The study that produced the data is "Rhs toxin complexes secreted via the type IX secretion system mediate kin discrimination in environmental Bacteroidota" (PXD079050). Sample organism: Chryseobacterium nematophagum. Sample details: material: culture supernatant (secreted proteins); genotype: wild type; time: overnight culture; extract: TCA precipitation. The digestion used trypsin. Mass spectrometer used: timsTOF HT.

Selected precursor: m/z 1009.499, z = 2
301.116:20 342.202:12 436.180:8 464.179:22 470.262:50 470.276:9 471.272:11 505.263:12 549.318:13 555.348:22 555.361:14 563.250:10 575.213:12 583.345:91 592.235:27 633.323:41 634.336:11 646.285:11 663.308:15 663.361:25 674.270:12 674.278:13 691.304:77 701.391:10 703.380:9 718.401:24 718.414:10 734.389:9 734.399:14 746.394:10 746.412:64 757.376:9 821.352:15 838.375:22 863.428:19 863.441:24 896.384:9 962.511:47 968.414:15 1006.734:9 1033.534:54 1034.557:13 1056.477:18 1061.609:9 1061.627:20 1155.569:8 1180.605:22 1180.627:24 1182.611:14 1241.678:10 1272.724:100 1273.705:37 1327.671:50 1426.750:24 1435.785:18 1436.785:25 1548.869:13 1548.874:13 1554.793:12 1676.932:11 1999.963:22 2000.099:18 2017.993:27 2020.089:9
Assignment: NDAYQVFFAVEANGAFVR
Confidence in the match: 0.99
Formula: C93H132N24O27
Calculated mass: 2016.9694 Da
Share of listed intensity explained: 41%
Bond coverage: 11 of 17
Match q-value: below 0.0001
Observed mass: 2016.983 Da
Stretches of unproven order: N1-A3, G14-R18
Assignments:
301.116 20 b3
342.202 12 unknown
436.180 8 a4
464.179 22 b4
470.262 50 unknown
470.276 9 unknown
471.272 11 unknown
505.263 12 unknown
549.318 13 y5
555.348 22 unknown
555.361 14 unknown
563.250 10 unknown
575.213 12 b5-NH3
583.345 91 unknown
592.235 27 b5
633.323 41 unknown
634.336 11 unknown
646.285 11 unknown
663.308 15 a6
663.361 25 y6
674.270 12 unknown
674.278 13 b6-NH3
691.304 77 b6
701.391 10 unknown
703.380 9 unknown
718.401 24 unknown
718.414 10 unknown
734.389 9 unknown
734.399 14 y7
746.394 10 unknown
746.412 64 unknown
757.376 9 unknown
821.352 15 b7-NH3
838.375 22 b7
863.428 19 unknown
863.441 24 y8
896.384 9 unknown
962.511 47 y9
968.414 15 b8-NH3
1006.734 9 unknown
1033.534 54 y10
1034.557 13 unknown
1056.477 18 b9
1061.609 9 unknown
1061.627 20 unknown
1155.569 8 b10
1180.605 22 y11
1180.627 24 unknown
1182.611 14 unknown
1241.678 10 unknown
1272.724 100 unknown
1273.705 37 unknown
1327.671 50 y12
1426.750 24 y13
1435.785 18 unknown
1436.785 25 unknown
1548.869 13 unknown
1548.874 13 unknown
1554.793 12 y14
1676.932 11 unknown
1999.963 22 unknown
2000.099 18 unknown
2017.993 27 precursor
2020.089 9 unknown